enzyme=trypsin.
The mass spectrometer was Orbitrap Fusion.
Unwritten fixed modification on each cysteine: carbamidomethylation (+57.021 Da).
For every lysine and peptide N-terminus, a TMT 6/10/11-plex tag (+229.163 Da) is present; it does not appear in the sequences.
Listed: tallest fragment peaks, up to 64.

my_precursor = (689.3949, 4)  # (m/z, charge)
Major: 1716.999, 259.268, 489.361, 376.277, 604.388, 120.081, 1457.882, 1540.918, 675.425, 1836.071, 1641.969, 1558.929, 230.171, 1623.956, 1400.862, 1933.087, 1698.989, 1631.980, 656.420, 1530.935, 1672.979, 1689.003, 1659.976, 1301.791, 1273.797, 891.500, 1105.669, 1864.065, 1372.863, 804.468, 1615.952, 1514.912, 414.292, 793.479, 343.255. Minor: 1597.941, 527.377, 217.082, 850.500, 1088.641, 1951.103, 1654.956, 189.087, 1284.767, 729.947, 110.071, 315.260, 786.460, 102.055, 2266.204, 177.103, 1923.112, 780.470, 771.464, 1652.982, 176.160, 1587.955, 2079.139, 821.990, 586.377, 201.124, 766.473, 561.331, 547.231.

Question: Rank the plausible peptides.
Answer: IALEHGVRPVVGTTGFSEADLK
Est. probability: 99%

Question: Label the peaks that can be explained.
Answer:
m/z 102.055: immonium E
m/z 110.071: immonium H
m/z 120.081: immonium F
m/z 189.087: int(SE-CO)
m/z 217.082: int(SE)
m/z 230.171: whole tag
m/z 315.260: a1
m/z 343.255: b1
m/z 376.277: y1
m/z 414.292: b2
m/z 489.361: y2
m/z 527.377: b3
m/z 586.377: y3-H2O
m/z 604.388: y3
m/z 656.420: b4
m/z 675.425: y4
m/z 786.460: y5-H2O
m/z 793.479: b5
m/z 804.468: y5
m/z 850.500: b6
m/z 891.500: y6
m/z 1088.641: b8-NH3
m/z 1105.669: b8
m/z 1273.797: a10
m/z 1284.767: b10-NH3
m/z 1301.791: b10
m/z 1372.863: a11
m/z 1400.862: b11
m/z 1457.882: b12
m/z 1530.935: a13
m/z 1540.918: b13-H2O
m/z 1558.929: b13
m/z 1631.980: a14
m/z 1641.969: b14-H2O
m/z 1659.976: b14
m/z 1689.003: a15
m/z 1698.989: b15-H2O
m/z 1716.999: b15
m/z 1836.071: a16
m/z 1864.065: b16
m/z 1923.112: a17
m/z 1933.087: b17-H2O
m/z 1951.103: b17
m/z 2266.204: b20

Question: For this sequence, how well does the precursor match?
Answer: Against the calculated m/z of 689.3943, the error is +0.8 ppm.